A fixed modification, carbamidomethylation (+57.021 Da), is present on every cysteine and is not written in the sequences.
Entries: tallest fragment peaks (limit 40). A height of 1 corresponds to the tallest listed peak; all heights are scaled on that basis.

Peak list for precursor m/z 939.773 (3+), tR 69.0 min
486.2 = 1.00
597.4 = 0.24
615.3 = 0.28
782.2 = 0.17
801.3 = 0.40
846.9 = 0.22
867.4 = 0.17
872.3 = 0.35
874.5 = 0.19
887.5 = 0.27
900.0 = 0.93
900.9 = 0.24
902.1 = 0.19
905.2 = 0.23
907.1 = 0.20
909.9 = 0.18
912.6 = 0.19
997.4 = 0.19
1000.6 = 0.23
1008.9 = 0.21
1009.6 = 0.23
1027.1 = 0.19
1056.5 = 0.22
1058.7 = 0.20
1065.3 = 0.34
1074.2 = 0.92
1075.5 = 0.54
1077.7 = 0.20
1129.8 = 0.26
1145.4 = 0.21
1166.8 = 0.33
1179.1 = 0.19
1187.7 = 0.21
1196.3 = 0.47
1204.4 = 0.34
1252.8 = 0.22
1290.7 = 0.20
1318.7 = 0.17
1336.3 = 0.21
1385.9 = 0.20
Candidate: LTVIDT[Formyl]PGFGDQINNENCWEPIEK
Confidence in the match: 0.20
Other contenders: LT[Formyl]VIDTPGFGDQINNENCWEPIEK 0.10; [Formyl]-LTVIDTPGFGDQINNENCWEPIEK 0.10; another sequence or form 0.60
Observed mass: 2816.297 Da
Assigned peaks for the first candidate:
486.2 = 1.00 (y4)
597.4 = 0.24 (none)
615.3 = 0.28 (y5)
782.2 = 0.17 (none)
801.3 = 0.40 (y6)
846.9 = 0.22 (none)
867.4 = 0.17 (none)
872.3 = 0.35 (b16++)
874.5 = 0.19 (none)
887.5 = 0.27 (none)
900.0 = 0.93 (none)
900.9 = 0.24 (none)
902.1 = 0.19 (none)
905.2 = 0.23 (none)
907.1 = 0.20 (none)
909.9 = 0.18 (none)
912.6 = 0.19 (none)
997.4 = 0.19 (y16++)
1000.6 = 0.23 (none)
1008.9 = 0.21 (b18++)
1009.6 = 0.23 (none)
1027.1 = 0.19 (none)
1056.5 = 0.22 (none)
1058.7 = 0.20 (none)
1065.3 = 0.34 (none)
1074.2 = 0.92 (y18++)
1075.5 = 0.54 (y8)
1077.7 = 0.20 (none)
1129.8 = 0.26 (none)
1145.4 = 0.21 (none)
1166.8 = 0.33 (b20++)
1179.1 = 0.19 (none)
1187.7 = 0.21 (none)
1196.3 = 0.47 (y20++)
1204.4 = 0.34 (y9)
1252.8 = 0.22 (y21++)
1290.7 = 0.20 (none)
1318.7 = 0.17 (none)
1336.3 = 0.21 (b23++)
1385.9 = 0.20 (none)

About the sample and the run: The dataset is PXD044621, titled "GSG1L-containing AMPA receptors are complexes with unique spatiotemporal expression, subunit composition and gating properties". Source organism: Rattus norvegicus. Peptides were produced with trypsin as the protease. Acquisition instrument: LTQ Orbitrap Elite. Fragment tolerance: 0.5 m/z.